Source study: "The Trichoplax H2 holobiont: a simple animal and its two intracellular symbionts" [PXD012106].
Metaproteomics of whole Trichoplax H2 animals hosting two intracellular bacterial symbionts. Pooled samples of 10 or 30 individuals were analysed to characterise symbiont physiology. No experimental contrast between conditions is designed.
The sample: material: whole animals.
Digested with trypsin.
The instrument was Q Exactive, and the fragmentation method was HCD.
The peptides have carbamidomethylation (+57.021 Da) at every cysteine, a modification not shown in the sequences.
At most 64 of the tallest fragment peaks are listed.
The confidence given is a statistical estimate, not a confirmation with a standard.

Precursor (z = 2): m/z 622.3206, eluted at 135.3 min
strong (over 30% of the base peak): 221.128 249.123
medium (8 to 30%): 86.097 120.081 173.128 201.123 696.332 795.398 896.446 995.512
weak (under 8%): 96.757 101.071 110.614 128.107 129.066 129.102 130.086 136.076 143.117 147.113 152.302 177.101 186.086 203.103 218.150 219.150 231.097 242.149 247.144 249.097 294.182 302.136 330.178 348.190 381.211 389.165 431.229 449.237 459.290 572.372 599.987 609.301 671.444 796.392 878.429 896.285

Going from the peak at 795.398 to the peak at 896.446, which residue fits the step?
The residue matching the gap of 101.048 is threonine (T), residue mass 101.048.

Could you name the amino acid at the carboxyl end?
That is lysine (K).

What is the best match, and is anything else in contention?
TFVTVSNNSFK (0.99)

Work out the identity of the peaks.
Imm-F (120.081), y1-H2O (129.102), y1-NH3 (130.086), y1 (147.113), int VT-CO (173.128), int VT (201.123), int FV-CO (219.150), a2 (221.128), int FV (247.144), b2 (249.123), y2 (294.182), b3-H2O (330.178), b3 (348.190), y3 (381.211), b4-H2O (431.229), b4 (449.237), y5 (609.301), y6 (696.332), y7 (795.398), y8-H2O (878.429), y8 (896.446), y9 (995.512)

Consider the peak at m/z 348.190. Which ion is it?
m/z 348.190 = b3; the first 3 residues (TFV), charge 1+.